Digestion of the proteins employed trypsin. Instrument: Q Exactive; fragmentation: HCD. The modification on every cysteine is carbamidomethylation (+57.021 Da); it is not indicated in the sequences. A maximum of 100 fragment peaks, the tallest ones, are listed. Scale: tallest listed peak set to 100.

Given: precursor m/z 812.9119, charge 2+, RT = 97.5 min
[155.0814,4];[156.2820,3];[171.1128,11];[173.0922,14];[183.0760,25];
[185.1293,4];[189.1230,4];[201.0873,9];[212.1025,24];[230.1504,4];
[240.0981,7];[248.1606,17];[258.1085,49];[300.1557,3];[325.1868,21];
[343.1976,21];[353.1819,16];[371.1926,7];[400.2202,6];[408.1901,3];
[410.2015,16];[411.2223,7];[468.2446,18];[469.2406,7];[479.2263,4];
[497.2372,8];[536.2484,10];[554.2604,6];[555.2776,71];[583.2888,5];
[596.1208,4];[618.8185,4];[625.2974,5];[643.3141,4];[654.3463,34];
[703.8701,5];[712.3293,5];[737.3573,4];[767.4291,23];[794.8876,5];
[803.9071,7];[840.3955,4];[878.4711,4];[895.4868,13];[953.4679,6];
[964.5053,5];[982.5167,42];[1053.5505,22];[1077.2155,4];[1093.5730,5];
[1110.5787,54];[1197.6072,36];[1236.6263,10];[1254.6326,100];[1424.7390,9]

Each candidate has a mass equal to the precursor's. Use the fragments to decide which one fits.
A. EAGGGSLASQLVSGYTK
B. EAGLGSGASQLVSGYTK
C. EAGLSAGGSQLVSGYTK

Best fit: B
b and y ions matched in the spectrum: 13 for A, 16 for B and 14 for C.

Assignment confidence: very high
Assignments: 171.1128 internal GL, 173.0922 a2, 183.0760 b2-H2O, 201.0873 b2, 230.1504 y2-H2O, 240.0981 b3-H2O, 248.1606 y2, 258.1085 b3, 343.1976 a4, 353.1819 b4-H2O, 371.1926 b4, 400.2202 internal ASQL, 410.2015 b5-H2O, 411.2223 y3, 468.2446 y4, 497.2372 b6-H2O, 554.2604 b7-H2O, 555.2776 y5, 618.8185 y13-H2O²⁺, 625.2974 b8-H2O, 654.3463 y6, 703.8701 y15-H2O²⁺, 712.3293 b9-H2O, 767.4291 y7, 803.9071 parent-H2O²⁺, 895.4868 y8, 953.4679 b11-H2O, 964.5053 y9-H2O, 982.5167 y9, 1053.5505 y10, 1110.5787 y11, 1197.6072 y12, 1236.6263 y13-H2O, 1254.6326 y13, 1424.7390 y15